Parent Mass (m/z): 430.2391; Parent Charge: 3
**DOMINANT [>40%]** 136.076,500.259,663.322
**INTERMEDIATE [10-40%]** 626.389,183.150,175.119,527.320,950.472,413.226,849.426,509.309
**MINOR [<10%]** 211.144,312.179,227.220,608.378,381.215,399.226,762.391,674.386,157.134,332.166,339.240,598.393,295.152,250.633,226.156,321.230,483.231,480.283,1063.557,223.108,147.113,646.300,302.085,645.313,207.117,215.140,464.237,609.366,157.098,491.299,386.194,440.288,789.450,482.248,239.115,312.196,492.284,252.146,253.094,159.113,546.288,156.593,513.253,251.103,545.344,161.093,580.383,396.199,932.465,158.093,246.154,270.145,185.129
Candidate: KPITSVYSTHR (almost certain, 99%)
Molecular formula: C57H93N17O17 | Calculated mass: 1287.6935 Da | Matched intensity: 86% | Backbone bonds with an ion: 9 of 10 | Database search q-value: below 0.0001 | Neutral mass: 1287.695 Da
Identified fragments: y1 at 175.119, y2 at 312.179, y2++ at 156.593, y3 at 413.226, y3++ at 207.117, y4 at 500.259, y4++ at 250.633, y5 at 663.322, y5++ at 332.166, y6 at 762.391, y7 at 849.426, y8 at 950.472, y9 at 1063.557, b2 at 226.156, b3 at 339.240, b4 at 440.288, b5 at 527.320, b6 at 626.389, b7 at 789.450, y1-NH3 at 158.093, y2-NH3 at 295.152, y3-NH3 at 396.199, y4-H2O at 482.248, y4-NH3 at 483.231, y5-H2O at 645.313, y5-NH3 at 646.300, y8-H2O at 932.465, b3-H2O at 321.230, b5-H2O at 509.309, b6-H2O at 608.378, b6-NH3 at 609.366, a6 at 598.393, int. PI-CO at 183.150, int. PI at 211.144, int. IT at 215.140, int. YS-CO at 223.108, int. TH at 239.115, int. YS at 251.103, int. PITS at 399.226, imm(Y) at 136.076

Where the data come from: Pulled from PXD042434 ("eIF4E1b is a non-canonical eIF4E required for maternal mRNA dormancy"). Sample organism: Danio rerio. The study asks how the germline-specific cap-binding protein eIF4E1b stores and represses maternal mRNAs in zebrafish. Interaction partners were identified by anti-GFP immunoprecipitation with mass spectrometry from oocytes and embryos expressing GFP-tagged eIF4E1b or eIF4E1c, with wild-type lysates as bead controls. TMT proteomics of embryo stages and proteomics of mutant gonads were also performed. The proteins had been digested by trypsin. Which fragmentation method? HCD.